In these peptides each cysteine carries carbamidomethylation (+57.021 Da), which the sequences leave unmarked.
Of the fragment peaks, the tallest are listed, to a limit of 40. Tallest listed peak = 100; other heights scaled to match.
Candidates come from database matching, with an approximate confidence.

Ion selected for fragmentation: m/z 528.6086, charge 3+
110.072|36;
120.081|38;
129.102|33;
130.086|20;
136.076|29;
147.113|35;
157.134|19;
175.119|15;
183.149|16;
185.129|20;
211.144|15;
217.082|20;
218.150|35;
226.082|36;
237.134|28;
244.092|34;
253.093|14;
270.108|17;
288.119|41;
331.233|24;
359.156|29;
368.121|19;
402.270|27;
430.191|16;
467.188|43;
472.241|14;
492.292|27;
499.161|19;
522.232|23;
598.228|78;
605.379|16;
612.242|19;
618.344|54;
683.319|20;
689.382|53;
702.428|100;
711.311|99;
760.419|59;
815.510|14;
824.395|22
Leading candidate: VHDDMLLAASEALAK (0.99)
PTMs: none; Molecular formula: C68H114N18O23S; Monoisotopic mass: 1582.8025 Da; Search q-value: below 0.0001; Observed mass: 1582.804 Da
Peak labels:
- immonium H, 110.07
- y1-H2O, 129.10
- y1-NH3, 130.09
- y1, 147.11
- int LA-CO, 157.13
- int LA, 185.13
- int SE, 217.08
- y2, 218.15
- b2, 237.13
- int HD, 253.09
- int ASE-H2O, 270.11
- int ASE, 288.12
- y3, 331.23
- int AASE, 359.16
- int HDD, 368.12
- y4, 402.27
- b4, 467.19
- int HDDM, 499.16
- b5, 598.23
- y6, 618.34
- a6, 683.32
- y7, 689.38
- b6, 711.31
- y8, 760.42
- b7, 824.40

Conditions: The sample comes from Glycine max. The sample: material: leaf; setting: growth chamber, vermiculite; time: 28 days after planting. The digestion used trypsin. Spectra from Q Exactive HF.